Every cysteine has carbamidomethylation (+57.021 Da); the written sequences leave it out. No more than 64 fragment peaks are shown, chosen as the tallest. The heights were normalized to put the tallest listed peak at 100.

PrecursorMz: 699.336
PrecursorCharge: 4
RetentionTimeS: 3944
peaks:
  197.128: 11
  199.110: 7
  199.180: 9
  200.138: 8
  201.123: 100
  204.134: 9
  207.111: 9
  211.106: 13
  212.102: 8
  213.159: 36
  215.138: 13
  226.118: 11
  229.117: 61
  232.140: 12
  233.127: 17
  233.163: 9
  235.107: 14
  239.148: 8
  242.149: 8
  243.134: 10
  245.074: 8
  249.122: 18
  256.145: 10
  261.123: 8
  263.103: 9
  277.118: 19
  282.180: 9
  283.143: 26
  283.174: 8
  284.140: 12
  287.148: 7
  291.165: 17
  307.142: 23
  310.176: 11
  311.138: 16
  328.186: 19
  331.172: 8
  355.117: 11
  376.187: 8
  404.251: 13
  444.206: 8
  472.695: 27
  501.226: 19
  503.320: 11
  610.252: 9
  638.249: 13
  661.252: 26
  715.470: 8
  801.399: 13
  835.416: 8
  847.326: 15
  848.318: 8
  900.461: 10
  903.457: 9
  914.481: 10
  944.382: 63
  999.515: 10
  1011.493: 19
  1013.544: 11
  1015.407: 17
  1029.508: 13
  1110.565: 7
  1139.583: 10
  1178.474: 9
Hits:
1. EVVLDETKDVLVEFYAPWCGHCK 99%
Mods: only the fixed ones
Calculated monoisotopic mass: 2793.3142 Da
Cleavages seen: 11 of 22
Order taken from the database: E1-V2, L4-K8, V10-F14, Y15-A16, C22-K23
What each peak is: 307.142 = y2 | 444.206 = y3 | 501.226 = y4 | 661.252 = y5 | 847.326 = y6 | 944.382 = y7 | 472.695 = y7²⁺ | 1178.474 = y9 | 229.117 = b2 | 328.186 = b3 | 914.481 = b8 | 1029.508 = b9 | 211.106 = b2-H2O | 310.176 = b3-H2O | 1011.493 = b9-H2O | 1110.565 = b10-H2O | 201.123 = a2 | 207.111 = internal YA-CO | 213.159 = internal VL | 235.107 = internal YA | 245.074 = internal DE | 249.122 = internal EF-CO | 256.145 = internal PW-CO | 277.118 = internal EF | 283.143 = internal FY-CO | 284.140 = internal PW | 311.138 = internal FY | 355.117 = internal CGH | 376.187 = internal VEF | 638.249 = internal PWCGH

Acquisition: Digestion: trypsin. MS2 fragmentation method: HCD.